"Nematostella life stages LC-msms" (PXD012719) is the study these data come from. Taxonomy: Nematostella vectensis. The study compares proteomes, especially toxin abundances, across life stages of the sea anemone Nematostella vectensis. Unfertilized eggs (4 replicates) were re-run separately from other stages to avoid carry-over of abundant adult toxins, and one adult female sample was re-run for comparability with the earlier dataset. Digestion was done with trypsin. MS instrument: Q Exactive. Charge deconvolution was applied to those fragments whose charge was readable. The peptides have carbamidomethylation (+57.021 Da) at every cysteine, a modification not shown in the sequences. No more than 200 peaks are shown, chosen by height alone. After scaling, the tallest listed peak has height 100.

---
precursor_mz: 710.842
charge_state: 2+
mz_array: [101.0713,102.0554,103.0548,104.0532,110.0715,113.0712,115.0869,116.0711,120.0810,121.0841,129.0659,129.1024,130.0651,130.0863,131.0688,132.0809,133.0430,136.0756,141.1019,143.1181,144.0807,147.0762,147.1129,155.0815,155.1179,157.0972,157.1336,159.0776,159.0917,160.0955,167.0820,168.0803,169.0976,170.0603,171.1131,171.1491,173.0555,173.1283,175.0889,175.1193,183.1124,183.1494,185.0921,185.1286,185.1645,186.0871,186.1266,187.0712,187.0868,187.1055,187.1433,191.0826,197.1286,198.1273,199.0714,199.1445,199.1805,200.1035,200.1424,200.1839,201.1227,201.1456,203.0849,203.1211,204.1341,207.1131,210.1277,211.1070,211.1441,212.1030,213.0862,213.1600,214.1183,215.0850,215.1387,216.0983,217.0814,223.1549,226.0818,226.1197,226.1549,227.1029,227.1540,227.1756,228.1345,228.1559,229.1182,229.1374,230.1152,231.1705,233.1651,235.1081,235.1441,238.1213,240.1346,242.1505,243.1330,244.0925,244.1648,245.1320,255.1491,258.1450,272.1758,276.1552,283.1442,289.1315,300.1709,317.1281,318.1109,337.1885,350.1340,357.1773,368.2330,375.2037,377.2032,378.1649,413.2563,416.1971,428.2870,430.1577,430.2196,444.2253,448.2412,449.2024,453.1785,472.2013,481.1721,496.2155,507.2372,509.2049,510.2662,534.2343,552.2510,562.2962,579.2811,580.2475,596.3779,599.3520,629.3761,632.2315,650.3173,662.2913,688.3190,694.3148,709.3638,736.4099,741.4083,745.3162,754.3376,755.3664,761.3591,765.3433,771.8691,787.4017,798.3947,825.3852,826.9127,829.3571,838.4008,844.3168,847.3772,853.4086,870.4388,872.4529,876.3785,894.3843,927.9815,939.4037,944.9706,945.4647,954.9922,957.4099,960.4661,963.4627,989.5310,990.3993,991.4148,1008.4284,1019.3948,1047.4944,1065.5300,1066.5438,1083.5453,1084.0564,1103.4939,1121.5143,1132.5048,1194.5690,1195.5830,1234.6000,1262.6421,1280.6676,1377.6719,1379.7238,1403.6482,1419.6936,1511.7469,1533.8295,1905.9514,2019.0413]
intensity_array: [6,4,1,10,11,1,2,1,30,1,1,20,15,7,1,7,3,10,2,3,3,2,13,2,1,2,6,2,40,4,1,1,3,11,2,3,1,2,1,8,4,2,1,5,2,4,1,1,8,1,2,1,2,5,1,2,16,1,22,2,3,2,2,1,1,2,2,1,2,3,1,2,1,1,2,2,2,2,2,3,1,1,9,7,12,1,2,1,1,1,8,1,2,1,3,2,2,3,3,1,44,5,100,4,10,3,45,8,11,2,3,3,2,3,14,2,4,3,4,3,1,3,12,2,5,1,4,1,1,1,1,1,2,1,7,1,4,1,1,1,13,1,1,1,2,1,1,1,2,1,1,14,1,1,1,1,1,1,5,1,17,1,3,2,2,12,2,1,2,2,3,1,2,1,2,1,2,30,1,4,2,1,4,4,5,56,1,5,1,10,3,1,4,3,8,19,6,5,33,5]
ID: WLLNEDAMATEK
Match probability: 99%
Competing matches: none in contention
Molecular formula: C62H97N15O21S
Monoisotopic mass: 1419.6704 Da
Backbone bonds with an ion: 11 of 11
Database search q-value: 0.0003
Source protein: Transaldolase (NEMVEDRAFT_v1g177058, A7RF51)
Position in protein: 286-297
Organism: Nematostella vectensis
Residues the ladder does not order: none
Marked peaks: 272.18 a2 | 1121.51 y10 | 300.17 b2 | 159.09 imm W | 1008.43 y9 | 129.10 y1-H2O | 199.18 internal LL-CO | 377.20 y3 | 765.34 y7 | 650.32 y6 | 147.11 y1 | 228.13 internal LN | 894.38 y8 | 448.24 y4 | 318.11 internal DAM | 1234.60 y11 | 104.05 imm M | 579.28 y5 | 227.18 internal LL | 130.09 y1-NH3 | 258.15 y2-H2O | 1103.49 y10-H2O | 276.16 y2 | 413.26 b3 | 102.06 imm E | 160.10 imm W 13C | 244.09 internal NE | 357.18 internal LNE | 430.16 internal NEDA | 203.08 internal AM | 552.25 y10-H2O²⁺ | 876.38 y8-H2O | 226.08 internal NE-H2O | 159.08 internal DA-CO | 200.18 internal LL-CO 13C | 754.34 b6-NH3 | 216.10 internal NE-CO | 187.07 internal DA | 825.39 b7-NH3 | 472.20 internal LNED | 229.14 internal LN 13C | 510.27 b4-NH3 | 175.09 internal AM-CO